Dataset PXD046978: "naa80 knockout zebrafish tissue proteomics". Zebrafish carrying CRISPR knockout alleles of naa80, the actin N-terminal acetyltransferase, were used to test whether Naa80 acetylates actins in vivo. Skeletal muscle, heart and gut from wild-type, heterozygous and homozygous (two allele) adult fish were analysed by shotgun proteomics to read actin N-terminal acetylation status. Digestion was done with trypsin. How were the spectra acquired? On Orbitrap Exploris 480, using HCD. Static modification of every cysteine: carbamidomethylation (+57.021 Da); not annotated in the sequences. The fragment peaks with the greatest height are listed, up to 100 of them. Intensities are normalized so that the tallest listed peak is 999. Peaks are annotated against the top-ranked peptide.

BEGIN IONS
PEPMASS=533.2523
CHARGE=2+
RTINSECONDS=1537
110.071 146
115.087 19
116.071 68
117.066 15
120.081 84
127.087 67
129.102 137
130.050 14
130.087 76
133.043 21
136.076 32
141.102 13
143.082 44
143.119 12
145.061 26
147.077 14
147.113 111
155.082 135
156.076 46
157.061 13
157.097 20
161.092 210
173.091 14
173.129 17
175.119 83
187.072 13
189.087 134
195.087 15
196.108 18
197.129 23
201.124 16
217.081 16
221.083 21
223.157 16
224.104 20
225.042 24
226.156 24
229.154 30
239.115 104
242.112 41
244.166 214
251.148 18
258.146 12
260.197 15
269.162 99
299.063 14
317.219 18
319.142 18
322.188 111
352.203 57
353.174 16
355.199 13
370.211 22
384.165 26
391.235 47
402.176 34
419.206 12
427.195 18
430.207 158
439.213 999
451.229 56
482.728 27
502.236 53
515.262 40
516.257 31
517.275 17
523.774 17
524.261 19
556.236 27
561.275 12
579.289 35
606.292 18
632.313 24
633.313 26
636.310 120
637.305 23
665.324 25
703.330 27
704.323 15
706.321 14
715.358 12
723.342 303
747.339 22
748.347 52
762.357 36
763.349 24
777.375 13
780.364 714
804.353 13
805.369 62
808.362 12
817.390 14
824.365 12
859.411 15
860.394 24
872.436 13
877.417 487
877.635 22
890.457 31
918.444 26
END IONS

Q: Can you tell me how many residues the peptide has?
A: A total of 10 residues.

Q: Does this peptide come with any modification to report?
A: Modifications to report: none.

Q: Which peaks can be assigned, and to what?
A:
y1: 175.119
y2: 322.188
y3: 451.229
y4: 579.289
y5: 636.310
y6: 723.342
y7: 780.364
y8: 877.417
y8++: 439.213
y9++: 482.728
b2: 189.087
y4-H2O: 561.275
y6-NH3: 706.321
y6-H2O++: 353.174
y7-H2O: 762.357
y8-H2O: 859.411
y8-NH3: 860.394
y8-H2O++: 430.207
a2: 161.092
a3: 258.146
internal GS-CO: 117.066
internal PG-CO: 127.087
internal GS: 145.061
internal PG: 155.082
internal SPG-H2O: 224.104
internal SPG: 242.112
internal PGSGQ: 427.195
internal PGSGQE: 556.236
imm(F): 120.081

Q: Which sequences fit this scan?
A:
1. TSPGSGQEFR (0.99)

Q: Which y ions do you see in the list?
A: y1, y2, y3, y4, y5, y6, y7, y8 and y9.

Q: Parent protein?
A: Amine oxidase (si:ch211-127i16.2, A0A8M9Q381), residues 209 to 218.